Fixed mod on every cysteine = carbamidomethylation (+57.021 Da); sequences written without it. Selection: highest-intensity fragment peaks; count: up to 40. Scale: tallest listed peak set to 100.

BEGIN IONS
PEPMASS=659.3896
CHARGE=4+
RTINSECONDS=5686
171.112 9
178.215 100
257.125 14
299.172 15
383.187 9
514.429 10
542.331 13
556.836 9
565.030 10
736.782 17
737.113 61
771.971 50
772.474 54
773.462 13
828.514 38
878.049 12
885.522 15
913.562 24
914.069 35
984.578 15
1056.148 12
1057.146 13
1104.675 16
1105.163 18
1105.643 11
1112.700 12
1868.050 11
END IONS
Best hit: AVQQPDGLAVLGIFLKVGSAKPGLQK, 90%
Molecular formula: C121H204N32O33
Theoretical neutral mass: 2633.5269 Da
Share of listed intensity explained: 58%
Bonds covered: 12 of 25
From protein: Carbonic anhydrase 2 (CA2, P00918)
Protein's organism: Homo sapiens
Precursor neutral mass: 2633.529 Da
Order taken from the database: A1-V2, D6-L8, G12-L15, G18-K21, P22-K26
Peak labels:
542.331  y5
885.522  y9
984.578  y10
1112.700  y11
556.836  y11^2
771.971  y15^2
828.514  y16^2
878.049  y17^2
913.562  y18^2
1056.148  y21^2
1104.675  y22^2
736.782  y22^3
171.112  b2
299.172  b3
257.125  int(QQ)
772.474  y15^2+i
914.069  y18^2+i

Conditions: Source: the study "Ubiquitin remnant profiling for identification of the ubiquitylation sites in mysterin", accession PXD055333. The analysed material came from Homo sapiens. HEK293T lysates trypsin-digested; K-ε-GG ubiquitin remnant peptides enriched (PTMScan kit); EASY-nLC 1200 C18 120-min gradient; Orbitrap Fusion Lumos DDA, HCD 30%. Protease: trypsin. Which instrument and fragmentation? Orbitrap Fusion Lumos and HCD.